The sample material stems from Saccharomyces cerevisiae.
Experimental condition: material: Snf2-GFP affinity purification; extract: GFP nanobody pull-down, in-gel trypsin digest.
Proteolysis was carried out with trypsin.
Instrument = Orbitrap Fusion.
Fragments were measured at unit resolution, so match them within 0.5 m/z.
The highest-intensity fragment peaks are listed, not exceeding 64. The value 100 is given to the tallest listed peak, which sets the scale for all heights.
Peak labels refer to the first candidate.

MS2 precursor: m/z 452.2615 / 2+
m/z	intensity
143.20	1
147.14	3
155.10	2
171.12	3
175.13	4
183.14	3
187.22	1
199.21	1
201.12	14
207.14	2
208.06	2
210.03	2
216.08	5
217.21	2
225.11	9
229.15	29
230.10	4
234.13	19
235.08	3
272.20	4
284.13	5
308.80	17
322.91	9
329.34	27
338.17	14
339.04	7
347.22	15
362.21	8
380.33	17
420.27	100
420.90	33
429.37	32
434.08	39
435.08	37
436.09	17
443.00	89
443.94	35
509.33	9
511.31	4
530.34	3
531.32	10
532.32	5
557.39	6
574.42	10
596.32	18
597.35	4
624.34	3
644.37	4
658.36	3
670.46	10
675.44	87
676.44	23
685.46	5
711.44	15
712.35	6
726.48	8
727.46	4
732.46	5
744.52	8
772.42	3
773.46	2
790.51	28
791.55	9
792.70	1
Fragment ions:
* 147.14 = y1
* 201.12 = a2
* 216.08 = y2-H2O
* 229.15 = b2
* 234.13 = y2
* 329.34 = y3-H2O or y6-H2O++
* 338.17 = y6++
* 347.22 = y3
* 443.00 = precursor-H2O++
* 574.42 = y5
* 658.36 = y6-NH3
* 670.46 = b6
* 675.44 = y6
* 676.44 = y6 isotope
* 772.42 = y7-H2O
* 790.51 = y7
* 791.55 = y7 isotope
Putative IDs:
1. LS[Formyl]TNLISK - medium, 80%
2. [Formyl]-LSTNLISK - very low, 10%
Protein match: SWI/SNF global transcription activator complex subunit SWP82 (SWP82, P43554) | Location: 229-236